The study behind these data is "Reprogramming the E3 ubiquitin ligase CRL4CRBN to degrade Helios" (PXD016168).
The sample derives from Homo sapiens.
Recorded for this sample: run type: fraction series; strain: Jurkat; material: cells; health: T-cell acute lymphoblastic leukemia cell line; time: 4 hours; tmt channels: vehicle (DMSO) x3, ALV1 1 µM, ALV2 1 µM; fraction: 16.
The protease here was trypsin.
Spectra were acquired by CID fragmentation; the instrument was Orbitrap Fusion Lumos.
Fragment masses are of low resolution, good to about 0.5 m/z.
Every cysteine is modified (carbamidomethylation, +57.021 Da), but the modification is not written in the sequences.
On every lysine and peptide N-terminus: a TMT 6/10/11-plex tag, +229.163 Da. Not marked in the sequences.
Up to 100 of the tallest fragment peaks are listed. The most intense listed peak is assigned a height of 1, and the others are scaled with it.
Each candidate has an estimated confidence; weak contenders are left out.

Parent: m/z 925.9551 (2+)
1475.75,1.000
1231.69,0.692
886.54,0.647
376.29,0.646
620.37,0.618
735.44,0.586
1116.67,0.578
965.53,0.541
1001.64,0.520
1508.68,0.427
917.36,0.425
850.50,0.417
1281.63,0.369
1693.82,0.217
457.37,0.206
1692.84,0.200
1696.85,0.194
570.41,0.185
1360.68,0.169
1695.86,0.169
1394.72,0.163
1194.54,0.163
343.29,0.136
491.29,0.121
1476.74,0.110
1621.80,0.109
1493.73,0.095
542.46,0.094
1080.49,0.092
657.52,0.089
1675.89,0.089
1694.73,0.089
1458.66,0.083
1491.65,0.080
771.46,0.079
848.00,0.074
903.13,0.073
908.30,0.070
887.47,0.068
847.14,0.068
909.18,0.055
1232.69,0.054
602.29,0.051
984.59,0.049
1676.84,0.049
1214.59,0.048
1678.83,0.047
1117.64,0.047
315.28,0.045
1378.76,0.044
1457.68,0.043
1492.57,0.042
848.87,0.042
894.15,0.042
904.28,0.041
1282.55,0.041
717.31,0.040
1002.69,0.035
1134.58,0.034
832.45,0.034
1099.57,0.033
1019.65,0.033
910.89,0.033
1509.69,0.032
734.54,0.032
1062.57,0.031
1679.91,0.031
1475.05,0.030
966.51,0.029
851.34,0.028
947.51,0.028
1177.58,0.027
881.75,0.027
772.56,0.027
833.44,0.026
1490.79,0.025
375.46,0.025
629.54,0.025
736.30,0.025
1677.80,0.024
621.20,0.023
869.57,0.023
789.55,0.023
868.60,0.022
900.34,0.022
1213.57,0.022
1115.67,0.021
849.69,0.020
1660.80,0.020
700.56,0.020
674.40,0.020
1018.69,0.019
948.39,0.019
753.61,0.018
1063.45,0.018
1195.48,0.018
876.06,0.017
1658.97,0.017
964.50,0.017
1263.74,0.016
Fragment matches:
  1475.75 b11
  1231.69 b9
  886.54 b6
  376.29 y1
  620.37 y3
  735.44 y4
  1116.67 b8
  965.53 y6
  1001.64 b7
  1508.68 y11
  917.36 prec-H2O²⁺
  850.50 y5
  1281.63 y9
  457.37 b2
  570.41 b3
  1360.68 b10
  1394.72 y10
  1194.54 y8
  343.29 b1
  491.29 y2
  1476.74 b11 isotope
  542.46 a3
  1080.49 y7
  657.52 b4
  1458.66 b11-NH3
  1491.65 y11-NH3
  771.46 b5
  887.47 b6 isotope
  1232.69 b9 isotope
  984.59 b7-NH3
  1214.59 b9-NH3
  1117.64 b8 isotope
  315.28 a1
  1457.68 b11-H2O
  1492.57 y11-NH3 isotope
  1282.55 y9 isotope
  1002.69 b7 isotope
  832.45 y5-H2O
  1099.57 b8-NH3
  1509.69 y11 isotope
  1062.57 y7-H2O
  966.51 y6 isotope
  851.34 y5 isotope
  947.51 y6-H2O
  1177.58 y8-NH3
  772.56 b5 isotope
  1490.79 y11-H2O
  629.54 a4
  736.30 y4 isotope
  621.20 y3 isotope
  869.57 b6-NH3
  868.60 b6-H2O
  1213.57 b9-H2O
  753.61 b5-H2O
  1195.48 y8 isotope
Best match: INLSNDDDDEDK (99%)
Molecular formula: C70[13C]8H125N17[15N]2O32
Bond coverage: 11 of 11
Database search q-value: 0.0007
Protein match: Lymphokine-activated killer T-cell-originated protein kinase (PBK, Q96KB5)
Protein positions: 248-259
Species: Homo sapiens
Precursor neutral mass: 1849.896 Da
Residues the ladder does not order: none